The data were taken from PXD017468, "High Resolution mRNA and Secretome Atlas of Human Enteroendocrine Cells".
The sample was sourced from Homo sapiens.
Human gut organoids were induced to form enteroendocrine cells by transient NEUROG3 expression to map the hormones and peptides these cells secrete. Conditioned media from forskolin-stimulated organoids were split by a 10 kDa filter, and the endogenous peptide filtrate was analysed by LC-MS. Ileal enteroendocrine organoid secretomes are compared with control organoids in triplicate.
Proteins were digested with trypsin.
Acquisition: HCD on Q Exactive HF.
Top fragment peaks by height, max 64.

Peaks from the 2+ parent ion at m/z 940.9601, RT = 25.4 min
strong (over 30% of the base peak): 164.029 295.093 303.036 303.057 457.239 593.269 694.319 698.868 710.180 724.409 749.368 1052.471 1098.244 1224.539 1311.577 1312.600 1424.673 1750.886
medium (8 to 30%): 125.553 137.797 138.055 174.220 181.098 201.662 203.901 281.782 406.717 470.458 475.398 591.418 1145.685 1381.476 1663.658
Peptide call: LSQQISTAGTEASGTGNMK (confidence 90%)
Mods: none; Chemical formula: C75H129N23O31S; Theoretical neutral mass: 1879.8946 Da; Precursor error: +5.9 ppm; Cleavages seen: 5 of 18; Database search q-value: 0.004; Protein match: Glycogen phosphorylase, brain form (PYGB, P11216); Protein positions: 663-681; Observed mass: 1879.906 Da; Stretches of unproven order: L1-Q4, T7-A8, G9-A12, S13-K19
Assigned peaks: {"457.239": "b4", "694.319": "y7", "1052.471": "y11", "1224.539": "y13", "1311.577": "y14", "1424.673": "y15"}